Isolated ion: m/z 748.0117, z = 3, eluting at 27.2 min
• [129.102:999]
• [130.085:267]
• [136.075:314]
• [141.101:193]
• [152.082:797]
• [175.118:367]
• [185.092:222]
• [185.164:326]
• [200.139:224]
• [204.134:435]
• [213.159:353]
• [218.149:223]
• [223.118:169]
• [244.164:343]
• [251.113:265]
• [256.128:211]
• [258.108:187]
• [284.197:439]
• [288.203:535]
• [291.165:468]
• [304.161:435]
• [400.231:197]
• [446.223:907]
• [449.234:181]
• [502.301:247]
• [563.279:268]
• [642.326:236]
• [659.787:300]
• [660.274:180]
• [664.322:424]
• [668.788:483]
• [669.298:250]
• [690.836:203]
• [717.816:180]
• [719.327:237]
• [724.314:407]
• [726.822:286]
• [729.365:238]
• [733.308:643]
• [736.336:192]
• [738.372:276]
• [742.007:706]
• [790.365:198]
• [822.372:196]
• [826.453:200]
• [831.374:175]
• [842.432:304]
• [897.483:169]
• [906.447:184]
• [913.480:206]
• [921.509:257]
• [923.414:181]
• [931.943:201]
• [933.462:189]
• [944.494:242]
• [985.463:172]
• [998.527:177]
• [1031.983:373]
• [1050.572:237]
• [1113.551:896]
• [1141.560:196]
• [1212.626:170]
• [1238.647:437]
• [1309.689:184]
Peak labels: y2 204.134, y3 291.165, y5 449.234, y6 563.279, y7 664.322, y9 906.447, y17++ 931.943, y19++ 1031.983, b2 251.113, b11++ 668.788, b12++ 733.308, y1-H2O 129.102, y1-NH3 130.085, y17-NH3++ 923.414, b11-H2O++ 659.787, b11-NH3++ 660.274, b12-H2O++ 724.314, b14-H2O++ 831.374, a1 152.082, a2 223.118, p-H2O+++ 742.007
Call: (ac)-HAEQERDELADEITNSASGK
Match probability: 80%
Not ruled out: none in contention

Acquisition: Proteins were cut into peptides with trypsin. Acquisition: HCD on Orbitrap Fusion Lumos.